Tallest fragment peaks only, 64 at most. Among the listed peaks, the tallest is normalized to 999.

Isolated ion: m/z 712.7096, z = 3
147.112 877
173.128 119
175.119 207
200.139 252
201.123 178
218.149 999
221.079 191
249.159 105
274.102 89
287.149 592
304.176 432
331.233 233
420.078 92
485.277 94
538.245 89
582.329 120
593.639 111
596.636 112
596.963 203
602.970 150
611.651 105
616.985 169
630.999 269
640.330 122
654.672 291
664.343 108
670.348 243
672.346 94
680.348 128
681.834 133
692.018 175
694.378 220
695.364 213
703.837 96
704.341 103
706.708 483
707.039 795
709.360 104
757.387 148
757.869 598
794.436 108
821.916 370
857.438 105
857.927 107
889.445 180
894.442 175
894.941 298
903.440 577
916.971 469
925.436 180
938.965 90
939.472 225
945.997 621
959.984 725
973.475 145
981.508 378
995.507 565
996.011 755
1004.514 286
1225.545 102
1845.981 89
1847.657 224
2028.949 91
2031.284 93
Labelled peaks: {"y1 +K": 147.112, "y2 +A": 218.149, "y3 +I": 331.233, "y7": 794.436, "y10^2 +VNR": 582.329, "y16^2": 916.971, "y16^3": 611.651, "b2 +FR": 304.176, "b6": 757.387, "b8 +SE": 973.475, "b13^2": 757.869, "b14^2 +K": 821.916, "b15^2 +Y": 903.440, "b16^2 +I": 959.984, "b17^2 +A": 995.507, "y2-H2O": 200.139, "y2-NH3": 201.123, "b2-NH3": 287.149, "b15-H2O^2": 894.442, "b15-NH3^2": 894.941, "parent-H2O^3": 706.708, "parent-NH3^3": 707.039, "b17^2 isotope": 996.011}
Best hit: FRPLNESEVNRGDKYIAK
Probability: 99%
Modified residues: none
Mass error: -2.5 ppm
Bond coverage: 9 of 17
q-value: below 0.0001
Source protein: Kinesin-1 heavy chain (KIF5B, P33176)
Measured neutral mass: 2135.107 Da
Order taken from the database: F1-R2, P3-E6, S7-E8, V9-R11, G12-D13

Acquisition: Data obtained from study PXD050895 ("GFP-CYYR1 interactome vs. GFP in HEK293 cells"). In terms of species, the sample is from Homo sapiens. The digest was prepared with trypsin. The spectra come from Q Exactive HF-X, and fragmentation was by HCD.